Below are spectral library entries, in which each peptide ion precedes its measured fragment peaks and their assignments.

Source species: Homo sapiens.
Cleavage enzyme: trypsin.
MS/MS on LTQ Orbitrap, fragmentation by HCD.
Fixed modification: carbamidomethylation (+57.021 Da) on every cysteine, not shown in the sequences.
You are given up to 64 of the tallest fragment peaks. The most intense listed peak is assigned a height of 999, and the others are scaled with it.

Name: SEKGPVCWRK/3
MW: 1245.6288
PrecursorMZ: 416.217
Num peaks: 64
126.055 183
127.087 155 GP-CO internal
129.103 722 y1-H2O
130.087 49 y1-NH3
133.043 160 imm(C(cam))
141.103 52
147.113 66 y1
154.050 120
155.082 139 GP internal
159.092 86 imm(W)
169.134 102
171.077 193
175.120 122
189.087 560 a2
217.082 164 b2
226.156 48
236.133 155
240.135 122
250.130 50 b5²⁺
254.151 62 GPV internal
277.657 64
285.667 256
300.172 46
303.216 89 y2
325.166 131 y4²⁺
338.518 49
345.179 52 b3
346.668 71
354.251 47
361.200 195
367.182 81
381.204 155
382.246 79 KGPV internal
384.190 105 b4-H2O
402.200 269 b4
423.228 280 y6²⁺
430.221 107
443.227 48 y7-NH3²⁺
451.738 677 y7²⁺
472.267 51 y3-NH3
489.295 400 y3
499.254 99 b5
503.217 53 CWR internal
507.269 121 y8-NH3²⁺
515.786 505 y8²⁺
519.218 83
521.231 267
558.316 46
570.326 48 a6
571.305 58 y9-H2O²⁺
571.797 51 y9-NH3²⁺
580.309 86 y9²⁺
590.291 88
598.322 59 b6
604.286 87
620.298 55
632.297 101 y4-NH3
649.325 999 y4
673.399 48
717.354 72
748.393 267 y5
774.372 198
845.444 169 y6
902.466 443 y7
ID confidence: almost certain

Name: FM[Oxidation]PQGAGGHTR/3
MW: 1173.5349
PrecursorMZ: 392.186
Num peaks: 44
110.072 63 imm(H)
110.821 17
115.087 89
120.081 254 imm(F)
129.103 68
134.260 20
136.077 37
149.024 999
149.679 23
167.035 108
175.120 85 y1
198.126 52
203.119 45
209.614 23
214.088 809
225.287 21
226.120 128
231.114 32 b2-CH4SO
251.479 24
263.915 27
264.140 55 y5²⁺
272.174 32
276.167 63 y2
283.143 57 PQG internal
295.112 29 b2
311.266 24
327.176 31
355.150 29
357.071 72
377.704 171
383.195 75 y8-H2O²⁺
383.687 103 y8-NH3²⁺
384.972 34
423.209 46
432.208 47 y9-NH3²⁺
440.728 78 y9²⁺
527.274 141 y5
598.309 50 y6
637.323 41 y7-H2O
655.332 462 y7
671.778 28
766.369 106 y8-NH3
773.374 29
783.391 180 y8
ID confidence: almost certain

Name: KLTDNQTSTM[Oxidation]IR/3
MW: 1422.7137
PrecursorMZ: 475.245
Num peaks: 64
129.102 568
167.082 49
171.077 59 TS-H2O internal
175.119 173 y1
185.092 49
189.087 44 TS internal
197.165 92
215.140 42 LT internal
217.082 61 TD internal
226.119 58
230.078 59 DN internal
242.187 172 b2
253.130 75
268.647 53 y4²⁺
277.651 60 b5-H2O²⁺
286.656 111 b5²⁺
288.204 178 y2
294.153 61
295.169 46
303.158 41 y5-H2O²⁺
312.162 45 y5²⁺
313.115 51 TDN-H2O internal
331.126 82 TDN internal
343.235 163 b3
352.667 44
361.181 87
369.694 65
371.241 104 y3-CH4SO
378.207 56
379.126 41
383.691 50
384.185 48
392.698 43 b7-NH3²⁺
429.247 54
435.239 191 y3
436.238 42
442.158 44
451.890 46
457.567 42
457.894 49
458.262 248 b4
459.184 65 TDNQ internal
463.567 63
472.289 292 y4-CH4SO
498.186 50
523.301 100
536.288 431 y4
537.283 146
555.279 255 b5-NH3
559.321 840 y5-CH4SO
572.304 180 b5
574.264 44
587.299 208
589.332 463
605.310 51 y5-H2O
623.320 999 y5
660.369 385 y6-CH4SO
678.359 166
683.339 158 b6-NH3
688.345 79
700.363 218 b6
706.354 48 y6-H2O
724.368 442 y6
784.391 43 b7-NH3
ID confidence: almost certain